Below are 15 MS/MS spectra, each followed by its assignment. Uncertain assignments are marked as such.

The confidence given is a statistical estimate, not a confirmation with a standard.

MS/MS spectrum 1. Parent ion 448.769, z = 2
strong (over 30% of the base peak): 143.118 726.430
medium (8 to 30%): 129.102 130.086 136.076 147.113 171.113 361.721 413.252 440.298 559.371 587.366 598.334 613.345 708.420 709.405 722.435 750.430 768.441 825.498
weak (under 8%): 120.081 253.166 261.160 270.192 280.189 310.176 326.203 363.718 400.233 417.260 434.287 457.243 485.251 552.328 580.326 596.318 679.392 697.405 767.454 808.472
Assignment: AVLRFYK
Posterior probability: 99%
Molecular formula: C44H69N11O9
Precursor neutral mass: 895.523 Da
Specificity: one end was not made by the enzyme
Fragment matches: immonium F = 120.08; y1-H2O = 129.10; y1-NH3 = 130.09; immonium Y = 136.08; a2 = 143.12; y1 = 147.11; b2 = 171.11; LR internal = 270.19; y2 = 310.18; y5++ = 363.72; y6++ = 413.25; LRF internal = 417.26; b4 = 440.30; y3 = 457.24; a5 = 559.37; LRFY internal = 580.33; b5 = 587.37; y4-NH3 = 596.32; y4 = 613.35; y5-NH3 = 709.41; a6 = 722.44; y5 = 726.43; b6 = 750.43; y6-NH3 = 808.47; y6 = 825.50

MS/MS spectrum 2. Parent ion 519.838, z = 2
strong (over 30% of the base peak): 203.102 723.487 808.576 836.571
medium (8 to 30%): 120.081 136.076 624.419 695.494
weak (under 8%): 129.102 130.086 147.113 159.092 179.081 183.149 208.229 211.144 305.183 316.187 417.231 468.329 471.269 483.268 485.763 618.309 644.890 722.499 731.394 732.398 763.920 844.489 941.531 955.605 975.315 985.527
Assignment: RVVLVGVLPS
Posterior probability: 70%
Precursor neutral mass: 1037.661 Da
Fragment matches: LP-CO internal = 183.15; y2 = 203.10; LP internal = 211.14; y3 = 316.19; b4 = 468.33; b6 = 624.42; a7 = 695.49; b7 = 723.49; a8 = 808.58; b8 = 836.57

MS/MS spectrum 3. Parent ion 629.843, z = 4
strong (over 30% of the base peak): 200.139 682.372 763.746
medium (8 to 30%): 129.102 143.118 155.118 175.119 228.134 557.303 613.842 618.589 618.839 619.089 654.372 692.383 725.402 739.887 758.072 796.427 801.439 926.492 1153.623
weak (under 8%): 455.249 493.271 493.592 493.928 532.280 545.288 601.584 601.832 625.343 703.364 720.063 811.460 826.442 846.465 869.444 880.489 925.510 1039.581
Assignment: [+57.0215]-GLDVDRLVIDHIQVNRAPC[+57.0215]LR
Posterior probability: 75%
Precursor neutral mass: 2515.343 Da
Fragment matches: y1 = 175.12; a2 = 200.14; b2 = 228.13; y11+++ = 455.25; y8++ = 493.27; y12+++ = 493.59; y12+++ iso1 = 493.93; y4 = 545.29; y9++ = 557.30; y10++ = 613.84; precursor-H2O++++ = 625.34; y11++ = 682.37; y17+++ = 692.38; y18+++ = 725.40; y12++ = 739.89; y19+++ = 763.75; y13++ = 796.43; y20+++ = 801.44; b7 = 826.44; y7-NH3 = 869.44; b8 = 925.51; b10 = 1153.62

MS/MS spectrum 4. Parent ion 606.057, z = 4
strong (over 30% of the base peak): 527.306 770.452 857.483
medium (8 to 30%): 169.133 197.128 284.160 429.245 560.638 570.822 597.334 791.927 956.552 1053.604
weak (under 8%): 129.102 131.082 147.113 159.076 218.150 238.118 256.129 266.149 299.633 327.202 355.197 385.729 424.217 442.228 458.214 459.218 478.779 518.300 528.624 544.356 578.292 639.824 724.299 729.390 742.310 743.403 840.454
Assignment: PGASNNGGSPPC[+57.0215]VVRGGAGGAGAALAAK
Posterior probability: 90%
Molecular formula: C99H165N35O34S
Precursor neutral mass: 2420.199 Da
Fragment matches: y1-H2O = 129.10; y1 = 147.11; y2 = 218.15; AALA internal = 327.20; y11++ = 429.25; y19+++ = 560.64; b9-H2O = 724.30; b9 = 742.31; y17++ = 743.40; y18++ = 791.93; y19++ = 840.45; y11 = 857.48

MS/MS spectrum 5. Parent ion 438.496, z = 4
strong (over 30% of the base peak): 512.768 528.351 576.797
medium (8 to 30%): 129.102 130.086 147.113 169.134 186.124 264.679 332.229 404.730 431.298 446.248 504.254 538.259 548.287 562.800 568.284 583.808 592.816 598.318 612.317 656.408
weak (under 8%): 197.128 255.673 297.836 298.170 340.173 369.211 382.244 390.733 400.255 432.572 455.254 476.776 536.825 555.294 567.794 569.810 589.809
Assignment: [+43.0058]-RRPAVGGATDAGAPVGKK
Posterior probability: 60%
Precursor neutral mass: 1749.955 Da
Fragment matches: y1-H2O = 129.10; y1-NH3 = 130.09; y1 = 147.11; PV-CO internal = 169.13; GK internal = 186.12; PV internal = 197.13; y5++ = 264.68; y3 = 332.23; b7++ = 369.21; PVGK internal = 382.24; b8++ = 404.73; y4 = 431.30; b9-H2O++ = 446.25; b9++ = 455.25; b10-NH3++ = 504.25; b10++ = 512.77; y5 = 528.35; b11++ = 548.29; b12-H2O++ = 567.79; b12-NH3++ = 568.28; b12++ = 576.80; b13++ = 612.32; y7 = 656.41

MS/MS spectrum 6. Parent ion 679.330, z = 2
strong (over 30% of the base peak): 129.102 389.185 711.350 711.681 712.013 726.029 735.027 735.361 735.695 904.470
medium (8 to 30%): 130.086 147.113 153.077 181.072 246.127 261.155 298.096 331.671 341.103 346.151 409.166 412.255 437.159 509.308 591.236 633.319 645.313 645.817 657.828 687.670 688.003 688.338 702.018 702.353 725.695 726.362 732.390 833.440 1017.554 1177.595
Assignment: [+43.0058]-HC[+57.0215]LATVSADVNK
Posterior probability: 90%
Molecular formula: C55H92N18O20S
Precursor neutral mass: 1356.645 Da
Fragment matches: y1-H2O = 129.10; y1-NH3 = 130.09; y1 = 147.11; a1 = 153.08; b1 = 181.07; y2 = 261.16; b2 = 341.10; y6 = 633.32; y7 = 732.39; y8 = 833.44; y9 = 904.47; y10 = 1017.55; y11 = 1177.60

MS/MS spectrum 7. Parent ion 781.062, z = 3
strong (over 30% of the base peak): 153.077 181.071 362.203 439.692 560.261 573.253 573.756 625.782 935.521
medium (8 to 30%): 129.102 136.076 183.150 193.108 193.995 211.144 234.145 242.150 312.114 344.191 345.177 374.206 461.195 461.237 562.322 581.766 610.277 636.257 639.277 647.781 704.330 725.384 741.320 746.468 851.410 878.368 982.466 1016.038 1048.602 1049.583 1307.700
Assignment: [+43.0058]-HMLNNMHIQMLPLYSIQSK
Posterior probability: 60%
Precursor neutral mass: 2340.164 Da
Fragment matches: y1-H2O = 129.10; immonium Y = 136.08; a1 = 153.08; b1 = 181.07; LP-CO internal = 183.15; LP internal = 211.14; y2 = 234.15; IQ internal = 242.15; b2 = 312.11; y3-H2O = 344.19; y3-NH3 = 345.18; y3 = 362.20; PLY internal = 374.21; b7++ = 461.20; PLYS internal = 461.24; y5 = 562.32; b9-NH3++ = 573.25; b9-NH3++ iso1 = 573.76; b9++ = 581.77; b5-NH3 = 636.26; y6 = 725.38; y8 = 935.52; y9 = 1048.60; y11 = 1307.70

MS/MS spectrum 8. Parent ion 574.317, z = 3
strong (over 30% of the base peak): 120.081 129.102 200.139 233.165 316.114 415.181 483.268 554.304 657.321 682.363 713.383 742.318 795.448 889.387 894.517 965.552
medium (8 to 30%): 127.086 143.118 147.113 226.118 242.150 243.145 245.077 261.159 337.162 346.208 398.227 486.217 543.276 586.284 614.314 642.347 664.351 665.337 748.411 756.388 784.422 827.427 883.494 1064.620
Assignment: [+43.0058]-AKVDEAVAVLQAHQAK
Posterior probability: 80%
Precursor neutral mass: 1719.929 Da
Fragment matches: y1-H2O = 129.10; y1 = 147.11; y2-H2O = 200.14; b2-NH3 = 226.12; LQ internal = 242.15; b2 = 243.15; DE internal = 245.08; DEA internal = 316.11; QAH internal = 337.16; y3 = 346.21; y7++ = 398.23; VDEA internal = 415.18; y4 = 483.27; y5 = 554.30; b5 = 586.28; b6 = 657.32; y6-NH3 = 665.34; y6 = 682.36; b7 = 756.39; y7 = 795.45; b8 = 827.43; y8 = 894.52; y9 = 965.55; y10 = 1064.62

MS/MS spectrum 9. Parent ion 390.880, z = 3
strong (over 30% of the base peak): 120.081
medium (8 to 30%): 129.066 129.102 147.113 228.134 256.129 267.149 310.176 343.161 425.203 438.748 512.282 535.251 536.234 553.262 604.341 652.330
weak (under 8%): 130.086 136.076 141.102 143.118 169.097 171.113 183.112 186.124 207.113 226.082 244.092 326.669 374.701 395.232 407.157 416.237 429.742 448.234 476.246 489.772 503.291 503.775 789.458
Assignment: FFSK[+57.0215]TAERK
Posterior probability: 75%
Precursor neutral mass: 1169.618 Da
Fragment matches: immonium F = 120.08; y1-H2O = 129.10; y1-NH3 = 130.09; y1 = 147.11; a2 = 267.15; y6++ = 395.23; y7-H2O++ = 429.74; y7++ = 438.75; y4 = 503.29; y8-NH3++ = 503.78; y8++ = 512.28; y5 = 604.34; y6 = 789.46

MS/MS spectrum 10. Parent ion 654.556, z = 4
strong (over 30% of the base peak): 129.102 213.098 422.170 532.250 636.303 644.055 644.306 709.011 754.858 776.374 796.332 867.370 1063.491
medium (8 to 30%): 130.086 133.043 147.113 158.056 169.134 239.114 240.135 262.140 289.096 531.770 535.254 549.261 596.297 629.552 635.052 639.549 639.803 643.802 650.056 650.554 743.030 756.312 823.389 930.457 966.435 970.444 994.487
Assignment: [+43.0058]-GGMTTHQLTHTSEKPVAC[+57.0215]TLC[+57.0215]DK
Posterior probability: 90%
Molecular formula: C106H175N33O38S3
Precursor neutral mass: 2614.195 Da
Fragment matches: y1-H2O = 129.10; y1-NH3 = 130.09; immonium C(cam) = 133.04; y1 = 147.11; b2 = 158.06; TH internal = 239.11; y2 = 262.14; b3 = 289.10; y3 = 422.17; y9++ = 532.25; y4 = 535.25; y14+++ = 549.26; y10++ = 596.30; y22++++ = 629.55; y5 = 636.30; precursor-H2O++++ = 650.06; y18+++ = 709.01; y13++ = 754.86; b7 = 756.31; y20+++ = 776.37; y6 = 796.33; y14++ = 823.39; y7 = 867.37; y16++ = 930.46; y8 = 966.44; b9 = 970.44; y17++ = 994.49; y9 = 1063.49

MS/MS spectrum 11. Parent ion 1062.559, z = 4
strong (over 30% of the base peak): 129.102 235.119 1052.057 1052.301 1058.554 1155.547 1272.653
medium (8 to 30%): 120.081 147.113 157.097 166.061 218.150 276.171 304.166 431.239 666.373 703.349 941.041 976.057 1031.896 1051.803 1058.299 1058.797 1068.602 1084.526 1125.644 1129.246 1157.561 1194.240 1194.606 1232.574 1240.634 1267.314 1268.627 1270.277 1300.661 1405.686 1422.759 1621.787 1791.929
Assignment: [+43.0058]-LFKPHPVPPRLNPMIVAGQINTYSQHISQFC[+57.0215]SQSLAK
Posterior probability: 40%
Precursor neutral mass: 4246.207 Da
Fragment matches: immonium F = 120.08; a1 = 129.10; y1 = 147.11; b1 = 157.10; y2 = 218.15; PH internal = 235.12; a2 = 276.17; b2 = 304.17; PHPV internal = 431.24; b5 = 666.37; y12++ = 703.35; b17++ = 976.06; precursor-NH3++++ = 1058.30; precursor-NH3++++ iso1 = 1058.55; precursor-NH3++++ iso2 = 1058.80; b19++ = 1068.60; y30+++ = 1129.25; y10 = 1155.55; y32+++ = 1194.61; y11 = 1268.63; y34+++ = 1272.65; y12 = 1405.69

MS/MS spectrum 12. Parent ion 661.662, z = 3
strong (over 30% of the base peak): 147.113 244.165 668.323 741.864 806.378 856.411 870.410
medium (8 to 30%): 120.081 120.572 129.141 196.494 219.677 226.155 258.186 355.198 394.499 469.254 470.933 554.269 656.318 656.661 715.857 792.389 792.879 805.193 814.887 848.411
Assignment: [+57.0215]-RPQDNLRPEGDFEQPK
Posterior probability: 30%
Precursor neutral mass: 1981.964 Da
Fragment matches: immonium F = 120.08; y1 = 147.11; y2-H2O = 226.16; y2 = 244.17; y3-NH3 = 355.20; b7++ = 469.25; b4 = 554.27; b5 = 668.32; b12++ = 741.86; b13++ = 806.38; b14++ = 870.41

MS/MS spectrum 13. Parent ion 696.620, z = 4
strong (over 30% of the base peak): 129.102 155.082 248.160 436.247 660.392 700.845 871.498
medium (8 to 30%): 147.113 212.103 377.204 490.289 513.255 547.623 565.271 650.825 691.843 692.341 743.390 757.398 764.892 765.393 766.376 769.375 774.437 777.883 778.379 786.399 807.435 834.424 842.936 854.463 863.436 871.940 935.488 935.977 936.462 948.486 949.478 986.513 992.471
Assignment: unassigned
Precursor neutral mass: 2782.451 Da

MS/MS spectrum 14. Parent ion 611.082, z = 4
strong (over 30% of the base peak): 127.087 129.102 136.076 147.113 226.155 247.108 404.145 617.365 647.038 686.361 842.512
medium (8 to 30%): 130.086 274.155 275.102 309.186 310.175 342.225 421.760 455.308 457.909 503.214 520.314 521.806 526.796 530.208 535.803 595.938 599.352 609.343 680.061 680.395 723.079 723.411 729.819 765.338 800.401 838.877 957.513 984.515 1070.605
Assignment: [-18.0106]-EYEVIGRKLPSESEPKPPLYK
Posterior probability: 70%
Precursor neutral mass: 2440.299 Da
Fragment matches: y1-H2O = 129.10; y1-NH3 = 130.09; immonium Y = 136.08; y1 = 147.11; PK internal = 226.16; a2 = 247.11; b2 = 275.10; y5++ = 309.19; y2 = 310.18; GRK internal = 342.23; b3 = 404.15; y7++ = 421.76; IGRK internal = 455.31; y12+++ = 457.91; b4 = 503.21; y4 = 520.31; b9-H2O++ = 526.80; PSESE internal = 530.21; b9++ = 535.80; y16+++ = 609.34; y5 = 617.37; y17+++ = 647.04; y18+++ = 680.06; y18+++ iso1 = 680.40; y12++ = 686.36; y19+++ = 723.08; y19+++ iso1 = 723.41; b14++ = 800.40; y7 = 842.51; b8 = 957.51; b9 = 1070.61

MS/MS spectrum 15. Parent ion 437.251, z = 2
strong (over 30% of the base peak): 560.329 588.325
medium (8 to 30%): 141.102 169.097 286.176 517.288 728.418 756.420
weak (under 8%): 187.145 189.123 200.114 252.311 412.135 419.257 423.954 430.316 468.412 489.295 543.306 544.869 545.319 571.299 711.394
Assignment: [+43.0058]-RIGFAPAV
Posterior probability: 85%
Molecular formula: C40H64N12O10
Precursor neutral mass: 872.487 Da
Fragment matches: AP-CO internal = 141.10; AP internal = 169.10; y2 = 189.12; b1 = 200.11; y3 = 286.18; a4 = 489.30; b4 = 517.29; a5 = 560.33; b5-NH3 = 571.30; b5 = 588.33; a7 = 728.42; b7 = 756.42

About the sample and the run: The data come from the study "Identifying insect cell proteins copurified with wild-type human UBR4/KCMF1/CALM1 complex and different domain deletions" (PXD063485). The sample was taken from Trichoplusia ni. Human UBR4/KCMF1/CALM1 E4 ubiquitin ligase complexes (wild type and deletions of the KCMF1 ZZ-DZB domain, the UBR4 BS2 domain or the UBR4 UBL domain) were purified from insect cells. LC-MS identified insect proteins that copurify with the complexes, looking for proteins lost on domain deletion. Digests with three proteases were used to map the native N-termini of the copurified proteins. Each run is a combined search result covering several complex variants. Sample details: strain: High Five cells; material: purified recombinant human UBR4/KCMF1/CALM1 complex with copurified insect proteins; extract: HisTrap affinity and size-exclusion purification. Peptides were produced with trypsin as the protease. Fragmentation was carried out by HCD, with Orbitrap Exploris 480 as the instrument.